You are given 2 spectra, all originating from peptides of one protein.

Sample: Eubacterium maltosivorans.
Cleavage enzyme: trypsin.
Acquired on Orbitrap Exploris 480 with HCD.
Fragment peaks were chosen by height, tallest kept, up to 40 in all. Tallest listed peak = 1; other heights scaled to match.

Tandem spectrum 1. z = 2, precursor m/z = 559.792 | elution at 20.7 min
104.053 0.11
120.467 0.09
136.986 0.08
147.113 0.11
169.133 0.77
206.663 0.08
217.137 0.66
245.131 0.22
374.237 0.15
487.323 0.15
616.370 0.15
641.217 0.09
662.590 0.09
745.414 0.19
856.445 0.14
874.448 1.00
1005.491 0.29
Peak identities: y1 +K 147.113; y3 +NI 374.237; y4 +L 487.323; y5 +E 616.370; y6 +E 745.414; y7 +E 874.448; y8 +M 1005.491; b2 +LM 245.131; y7-H2O 856.445; a2 217.137; immonium M 104.053
First choice: LMEEELNIK
Confidence: 99%

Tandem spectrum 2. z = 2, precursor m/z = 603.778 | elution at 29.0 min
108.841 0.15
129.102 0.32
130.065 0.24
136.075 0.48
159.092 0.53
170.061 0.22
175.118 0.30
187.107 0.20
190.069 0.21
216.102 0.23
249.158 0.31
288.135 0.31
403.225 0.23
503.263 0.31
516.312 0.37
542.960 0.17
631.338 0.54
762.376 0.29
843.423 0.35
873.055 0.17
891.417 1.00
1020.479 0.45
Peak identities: y1 +R 175.118; y3 +LD 403.225; y4 +I 516.312; y5 +D 631.338; y6 +M 762.376; y7 +E 891.417; a2 288.135; immonium W 159.092
First choice: WEEMDILDR
Confidence: 99%

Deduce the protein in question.
Isoleucine--tRNA ligase (ileS, A0A4P9CAJ8).

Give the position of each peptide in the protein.
WEEMDILDR (23-31), LMEEELNIK (846-854).

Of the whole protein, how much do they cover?
18 out of 1039 residues (2%).